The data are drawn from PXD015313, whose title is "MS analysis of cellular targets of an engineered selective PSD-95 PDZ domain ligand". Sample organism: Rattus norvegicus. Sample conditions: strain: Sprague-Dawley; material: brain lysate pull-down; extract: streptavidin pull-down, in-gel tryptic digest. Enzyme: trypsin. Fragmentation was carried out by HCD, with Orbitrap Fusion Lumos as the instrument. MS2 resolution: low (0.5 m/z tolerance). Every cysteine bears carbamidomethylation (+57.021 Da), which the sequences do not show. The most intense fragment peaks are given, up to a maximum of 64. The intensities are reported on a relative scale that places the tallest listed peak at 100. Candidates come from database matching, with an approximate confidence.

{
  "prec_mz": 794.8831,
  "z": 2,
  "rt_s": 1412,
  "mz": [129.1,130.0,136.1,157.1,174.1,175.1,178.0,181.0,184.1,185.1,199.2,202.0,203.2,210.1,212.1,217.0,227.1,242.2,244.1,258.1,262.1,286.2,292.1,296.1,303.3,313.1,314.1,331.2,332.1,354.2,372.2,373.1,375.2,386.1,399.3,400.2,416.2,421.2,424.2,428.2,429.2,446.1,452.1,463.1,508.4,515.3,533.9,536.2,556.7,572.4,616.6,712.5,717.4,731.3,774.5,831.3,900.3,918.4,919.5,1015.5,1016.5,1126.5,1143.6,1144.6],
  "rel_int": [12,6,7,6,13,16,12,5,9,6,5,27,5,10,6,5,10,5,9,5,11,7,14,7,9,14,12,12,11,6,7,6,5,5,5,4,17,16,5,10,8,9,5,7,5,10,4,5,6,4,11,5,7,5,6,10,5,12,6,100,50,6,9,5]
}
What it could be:
#1 NSEDQPSGGTTVLQR: very strong
Precursor error: +1.7 ppm; Matched intensity: 55%; Bond coverage: 11 of 14; Protein's organism: Rattus norvegicus; Measured neutral mass: 1587.752 Da; Residues whose order the peaks leave open: N1-S2, S7-G8
Marked peaks:
m/z 157.1: y1-H2O
m/z 174.1: a2
m/z 175.1: y1
m/z 184.1: b2-H2O
m/z 202.0: b2
m/z 303.3: y2
m/z 313.1: b3-H2O
m/z 331.2: b3
m/z 399.3: y3-NH3
m/z 416.2: y3
m/z 428.2: b4-H2O
m/z 446.1: b4
m/z 508.4: y10(2+)
m/z 515.3: y4
m/z 572.4: y11(2+)
m/z 717.4: y6
m/z 774.5: y7
m/z 918.4: y9
m/z 919.5: y9 isotope
m/z 1015.5: y10
m/z 1016.5: y10 isotope
m/z 1126.5: y11-NH3
m/z 1143.6: y11
m/z 1144.6: y11 isotope